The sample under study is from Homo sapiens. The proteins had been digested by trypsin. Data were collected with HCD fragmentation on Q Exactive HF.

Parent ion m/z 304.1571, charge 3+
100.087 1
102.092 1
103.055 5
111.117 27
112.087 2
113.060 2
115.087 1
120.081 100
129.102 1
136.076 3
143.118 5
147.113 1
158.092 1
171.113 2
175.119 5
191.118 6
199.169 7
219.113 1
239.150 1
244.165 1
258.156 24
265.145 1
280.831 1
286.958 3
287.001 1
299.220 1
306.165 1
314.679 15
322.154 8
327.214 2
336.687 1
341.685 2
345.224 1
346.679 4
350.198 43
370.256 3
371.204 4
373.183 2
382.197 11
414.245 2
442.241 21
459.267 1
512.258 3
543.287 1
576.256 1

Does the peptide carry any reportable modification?
Yes. Modification(s): oxidation on M6.

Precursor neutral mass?
909.449 Da = 3 × (m/z − 1.00728).

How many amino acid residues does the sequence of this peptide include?
The peptide is 7 residues long.

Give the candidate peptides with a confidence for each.
FAVRDM[+15.9949]R (confident)

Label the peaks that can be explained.
Imm-R-NH3 (112.087); Imm-F (120.081); int(AV-CO) (143.118); y1-NH3 (158.092); int(AV) (171.113); y1 (175.119); a2 (191.118); b2 (219.113); y2-CH4SO (258.156); y5-CH4SO²⁺ (314.679); y2 (322.154); int(AVR) (327.214); y5²⁺ (346.679); y6-CH4SO²⁺ (350.198); int(VRD) (371.204); y3-CH4SO (373.183); y6²⁺ (382.197); int(AVRD) (442.241); y4-NH3 (576.256)